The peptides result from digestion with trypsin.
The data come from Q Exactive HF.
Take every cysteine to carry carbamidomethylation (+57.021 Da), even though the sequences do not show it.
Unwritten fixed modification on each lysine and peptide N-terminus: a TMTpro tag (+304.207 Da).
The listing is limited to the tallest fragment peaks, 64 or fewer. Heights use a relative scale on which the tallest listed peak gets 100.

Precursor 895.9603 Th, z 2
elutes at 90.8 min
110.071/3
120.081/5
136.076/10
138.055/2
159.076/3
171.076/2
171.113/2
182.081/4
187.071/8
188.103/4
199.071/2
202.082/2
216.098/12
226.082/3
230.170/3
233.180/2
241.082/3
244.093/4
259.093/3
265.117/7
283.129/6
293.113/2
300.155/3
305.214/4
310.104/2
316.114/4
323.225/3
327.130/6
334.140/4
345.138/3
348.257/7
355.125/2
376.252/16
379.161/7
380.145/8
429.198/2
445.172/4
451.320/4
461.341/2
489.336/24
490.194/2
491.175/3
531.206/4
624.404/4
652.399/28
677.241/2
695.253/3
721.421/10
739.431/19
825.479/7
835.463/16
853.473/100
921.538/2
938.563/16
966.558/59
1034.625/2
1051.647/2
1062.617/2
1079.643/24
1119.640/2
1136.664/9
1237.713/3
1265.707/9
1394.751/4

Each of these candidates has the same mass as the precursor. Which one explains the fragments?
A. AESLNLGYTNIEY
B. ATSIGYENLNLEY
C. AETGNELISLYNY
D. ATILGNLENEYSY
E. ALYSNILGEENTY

E, ALYSNILGEENTY. Compare the matched b and y ions: 2 for A, 2 for B, 2 for C, 2 for D and 12 for E.

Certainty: near certain, 99%
Marked peaks:
853.473	b5
966.558	b6
652.399	b3
489.336	b2
1079.643	b7
739.431	b4
938.563	a6
835.463	b5-H2O
376.252	b1
216.098	NT internal
721.421	b4-H2O
136.076	Y immonium
1136.664	b8
1265.707	b9
187.071	GE internal
380.145	y3-NH3
825.479	a5
379.161	y3-H2O
265.117	y2-H2O
348.257	a1
283.129	y2
327.130	ENT-H2O internal
188.103	NT-CO internal
182.081	y1
305.214	cleaved tag
316.114	GEE internal
1394.751	b10
624.404	a3
244.093	EN internal
226.082	EN-H2O internal
159.076	GE-CO internal
300.155	LGE internal
241.082	EE-H2O internal
345.138	ENT internal
695.253	y6-NH3
259.093	EE internal
1237.713	a9
1051.647	a7
1119.640	b8-NH3
1062.617	b7-NH3
171.113	LG internal
202.082	SN internal
429.198	LGEE internal
461.341	a2